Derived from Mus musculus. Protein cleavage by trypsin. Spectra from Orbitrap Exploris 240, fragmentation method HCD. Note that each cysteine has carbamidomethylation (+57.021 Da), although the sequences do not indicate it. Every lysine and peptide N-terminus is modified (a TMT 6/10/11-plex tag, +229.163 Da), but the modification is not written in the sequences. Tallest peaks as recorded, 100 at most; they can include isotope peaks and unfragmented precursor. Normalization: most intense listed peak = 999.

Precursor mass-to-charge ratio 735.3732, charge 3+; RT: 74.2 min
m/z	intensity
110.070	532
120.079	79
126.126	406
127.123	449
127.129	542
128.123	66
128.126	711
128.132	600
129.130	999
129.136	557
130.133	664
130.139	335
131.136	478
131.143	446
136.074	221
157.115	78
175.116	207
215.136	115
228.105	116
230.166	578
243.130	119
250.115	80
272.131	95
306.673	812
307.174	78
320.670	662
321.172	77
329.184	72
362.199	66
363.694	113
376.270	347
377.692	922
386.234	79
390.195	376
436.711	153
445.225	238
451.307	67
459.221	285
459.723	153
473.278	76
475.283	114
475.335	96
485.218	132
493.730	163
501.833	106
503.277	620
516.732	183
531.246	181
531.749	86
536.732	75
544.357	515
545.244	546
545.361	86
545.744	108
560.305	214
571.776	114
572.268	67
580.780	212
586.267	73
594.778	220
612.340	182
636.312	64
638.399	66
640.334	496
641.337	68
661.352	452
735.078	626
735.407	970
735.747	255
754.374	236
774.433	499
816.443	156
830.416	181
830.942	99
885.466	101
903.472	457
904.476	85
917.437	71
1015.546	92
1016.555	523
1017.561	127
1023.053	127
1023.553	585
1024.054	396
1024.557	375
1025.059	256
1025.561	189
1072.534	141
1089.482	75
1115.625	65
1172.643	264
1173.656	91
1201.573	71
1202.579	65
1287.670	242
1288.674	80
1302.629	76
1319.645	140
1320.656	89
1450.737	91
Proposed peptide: CLHNYN[Deamidated]GVLEITSALNR
Match confidence: almost certain
Mods: deamidation on N6
Chemical formula: C92[13C]4H155N26[15N]O30S
Monoisotopic mass: 2203.1258 Da
Precursor error: -12.7 ppm
Explained intensity: 65%
Bond coverage: 14 of 16
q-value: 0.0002
Source protein: Ras-specific guanine nucleotide-releasing factor 2 (Rasgrf2, P70392)
Position in protein: 1038-1054
Observed mass: 2203.098 Da
Order not shown by the fragments: A14-N16
Fragment ions: 110.070 [imm H]; 126.126 [reporter ion]; 127.123 [reporter ion]; 127.129 [reporter ion]; 128.123 [reporter ion]; 128.126 [reporter ion]; 128.132 [reporter ion]; 129.130 [reporter ion]; 129.136 [reporter ion]; 130.133 [reporter ion]; 130.139 [reporter ion]; 131.136 [reporter ion]; 131.143 [reporter ion]; 136.074 [imm Y]; 175.116 [y(1)]; 215.136 [internal IT]; 230.166 [cleaved tag]; 243.130 [internal LE]; 272.131 [y(2)-NH3]; 320.670 [b(3)^2]; 321.172 [b(3)^2 13C]; 362.199 [a(1)]; 377.692 [b(4)^2]; 390.195 [b(1)]; 459.221 [b(5)^2]; 459.723 [b(5)^2 13C]; 473.278 [y(4)]; 475.283 [a(2)]; 503.277 [b(2)]; 516.732 [b(6)^2]; 536.732 [b(7)-NH3^2]; 545.244 [b(7)^2]; 545.744 [b(7)^2 13C]; 560.305 [y(5)]; 586.267 [b(8)-NH3^2]; 594.778 [b(8)^2]; 612.340 [a(3)]; 640.334 [b(3)]; 641.337 [b(3) 13C]; 661.352 [y(6)]; 754.374 [b(4)]; 774.433 [y(7)]; 885.466 [y(8)-H2O]; 903.472 [y(8)]; 904.476 [y(8) 13C]; 917.437 [b(5)]; 1016.555 [y(9)]; 1017.561 [y(9) 13C]; 1089.482 [b(7)]; 1115.625 [y(10)]; 1172.643 [y(11)]; 1173.656 [y(11) 13C]; 1287.670 [y(12)]; 1288.674 [y(12) 13C]; 1450.737 [y(13)]